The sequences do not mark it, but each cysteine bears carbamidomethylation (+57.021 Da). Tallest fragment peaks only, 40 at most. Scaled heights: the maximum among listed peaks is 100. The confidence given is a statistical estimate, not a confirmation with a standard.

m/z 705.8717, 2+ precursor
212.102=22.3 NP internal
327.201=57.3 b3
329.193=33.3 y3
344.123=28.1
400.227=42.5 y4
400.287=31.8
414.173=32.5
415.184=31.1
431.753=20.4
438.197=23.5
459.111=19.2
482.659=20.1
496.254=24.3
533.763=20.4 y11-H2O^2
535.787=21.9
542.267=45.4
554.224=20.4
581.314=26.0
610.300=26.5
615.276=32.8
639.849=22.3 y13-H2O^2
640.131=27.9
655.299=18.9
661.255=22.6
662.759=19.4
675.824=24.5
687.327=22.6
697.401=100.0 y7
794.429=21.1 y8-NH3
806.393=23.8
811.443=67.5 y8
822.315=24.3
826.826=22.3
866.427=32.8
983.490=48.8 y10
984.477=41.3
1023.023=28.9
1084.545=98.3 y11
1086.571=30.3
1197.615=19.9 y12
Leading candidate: NVITGDNPSIAPGR
ID confidence: 0.99
Theoretical neutral mass: 1409.7263 Da
Explained intensity: 43%
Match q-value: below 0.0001
Protein match: Uncharacterized protein C4C5.01 (SPAC4C5.01, O14165)
Residues: 138-151
Measured neutral mass: 1409.729 Da

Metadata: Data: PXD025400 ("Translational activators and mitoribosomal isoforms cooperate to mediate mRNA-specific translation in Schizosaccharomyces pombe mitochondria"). The sample material stems from Schizosaccharomyces pombe 927. Experimental condition: material: mitochondria; extract: anti-cMyc immunoprecipitate. Enzymatic digestion was performed using trypsin. Which instrument? timsTOF Pro.